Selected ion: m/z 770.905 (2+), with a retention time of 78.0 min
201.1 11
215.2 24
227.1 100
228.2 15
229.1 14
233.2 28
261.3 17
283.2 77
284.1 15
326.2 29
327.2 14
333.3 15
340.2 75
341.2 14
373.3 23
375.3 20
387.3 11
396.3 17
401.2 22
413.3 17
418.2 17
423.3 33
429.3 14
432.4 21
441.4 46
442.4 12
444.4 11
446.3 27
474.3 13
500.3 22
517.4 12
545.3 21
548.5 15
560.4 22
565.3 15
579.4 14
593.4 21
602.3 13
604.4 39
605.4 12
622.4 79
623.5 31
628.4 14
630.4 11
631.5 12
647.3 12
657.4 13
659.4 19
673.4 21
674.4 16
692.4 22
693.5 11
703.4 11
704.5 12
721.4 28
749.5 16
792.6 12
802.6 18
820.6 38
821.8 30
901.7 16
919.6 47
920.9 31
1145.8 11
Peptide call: FLGGAFVGAVPELTY (0.99)
Intensity explained: 40% | Cleavages seen: 10 of 14 | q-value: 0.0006 | Observed mass: 1539.795 Da
Marked peaks:
ion	m/z
y5	622.4
y2	283.2
b10	919.6
y5-H2O	604.4
b9	820.6
y5 isotope	623.5
a2	233.2
y6	721.4
b5	446.3
b7	692.4
b6	593.4
b4	375.3
b9-H2O	802.6
a5	418.2
b2	261.3
y3	396.3
b8	749.5
a6	565.3
y5-H2O isotope	605.4
y7	792.6
b7 isotope	693.5
y6-H2O	703.4

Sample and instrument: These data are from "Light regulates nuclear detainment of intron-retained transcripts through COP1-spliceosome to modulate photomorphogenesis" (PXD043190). Sample: Arabidopsis thaliana. The study asks how light and the E3 ligase COP1 control intron retention and nuclear detainment of intron-retained transcripts through the spliceosome during Arabidopsis seedling photomorphogenesis. For this proteomics part, tagged dominant cop1-6 suppressor proteins (DCS1–DCS6) were immunoprecipitated from overexpression lines, and co-purified proteins were identified to define the DCS interactomes and their links to the spliceosome. The sample was digested using trypsin. The instrument was Orbitrap Fusion, and the fragmentation method was HCD. Fragment masses are of low resolution, good to about 0.5 m/z.